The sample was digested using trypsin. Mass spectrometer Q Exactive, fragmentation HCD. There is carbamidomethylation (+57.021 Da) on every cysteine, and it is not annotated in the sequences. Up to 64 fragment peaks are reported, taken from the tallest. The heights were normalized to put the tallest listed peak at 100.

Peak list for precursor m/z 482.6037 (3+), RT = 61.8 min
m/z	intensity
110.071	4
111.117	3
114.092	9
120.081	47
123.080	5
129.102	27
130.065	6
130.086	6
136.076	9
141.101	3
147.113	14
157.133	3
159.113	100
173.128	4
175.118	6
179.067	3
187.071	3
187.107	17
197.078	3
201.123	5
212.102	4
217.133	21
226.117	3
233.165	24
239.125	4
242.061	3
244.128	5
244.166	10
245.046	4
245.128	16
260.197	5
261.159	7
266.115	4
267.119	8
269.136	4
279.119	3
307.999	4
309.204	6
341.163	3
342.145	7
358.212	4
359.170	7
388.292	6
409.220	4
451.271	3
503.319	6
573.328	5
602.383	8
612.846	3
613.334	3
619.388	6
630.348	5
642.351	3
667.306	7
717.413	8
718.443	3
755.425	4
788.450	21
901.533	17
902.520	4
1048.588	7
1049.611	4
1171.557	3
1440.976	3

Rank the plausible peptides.
- SVNPFLADVDKLK (confident, 99%)

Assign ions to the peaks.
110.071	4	unassigned
111.117	3	unassigned
114.092	9	unassigned
120.081	47	imm. F
123.080	5	unassigned
129.102	27	y1-H2O+
130.065	6	unassigned
130.086	6	y1-NH3+
136.076	9	unassigned
141.101	3	unassigned
147.113	14	y1+
157.133	3	unassigned
159.113	100	a2+
173.128	4	unassigned
175.118	6	unassigned
179.067	3	unassigned
187.071	3	int. AD
187.107	17	b2+
197.078	3	unassigned
201.123	5	unassigned
212.102	4	int. NP
217.133	21	int. PF-CO
226.117	3	unassigned
233.165	24	int. FL-CO
239.125	4	unassigned
242.061	3	unassigned
244.128	5	int. DK
244.166	10	unassigned
245.046	4	unassigned
245.128	16	int. PF
260.197	5	y2+
261.159	7	int. FL
266.115	4	unassigned
267.119	8	unassigned
269.136	4	unassigned
279.119	3	unassigned
307.999	4	unassigned
309.204	6	unassigned
341.163	3	unassigned
342.145	7	unassigned
358.212	4	int. PFL
359.170	7	int. NPF
388.292	6	y3+
409.220	4	unassigned
451.271	3	y8++
503.319	6	y4+
573.328	5	y10++
602.383	8	y5+
612.846	3	unassigned
613.334	3	unassigned
619.388	6	unassigned
630.348	5	y11++
642.351	3	unassigned
667.306	7	unassigned
717.413	8	y6+
718.443	3	unassigned
755.425	4	unassigned
788.450	21	y7+
901.533	17	y8+
902.520	4	unassigned
1048.588	7	unassigned
1049.611	4	unassigned
1171.557	3	unassigned
1440.976	3	unassigned

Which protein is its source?
Cytoskeleton-associated protein 5 (Ckap5, A2AGT5), residues 474 to 486.